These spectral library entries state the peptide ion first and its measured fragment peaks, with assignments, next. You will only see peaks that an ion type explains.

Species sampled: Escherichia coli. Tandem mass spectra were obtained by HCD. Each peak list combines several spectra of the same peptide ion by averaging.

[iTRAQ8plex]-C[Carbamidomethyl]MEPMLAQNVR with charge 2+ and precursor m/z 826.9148
101.072|126 "Q immonium"
102.056|80 "E immonium"
104.054|106 "M immonium"
158.093|121 "y1-NH3+"
175.120|942 "y1+"
274.189|104 "y2+"
305.211|906 "intact tag"
371.205|94 "y3-NH3+"
465.245|644 "b1+"
568.285|106 "a2+"
587.327|218 "y5+"
596.286|140 "b2+"
697.331|118 "a3+"
725.326|543 "b3+"
928.510|999 "y8+"
953.416|282 "b5+"
1057.542|291 "y9+"
1188.588|427 "y10+"
Estimated probability: 0.99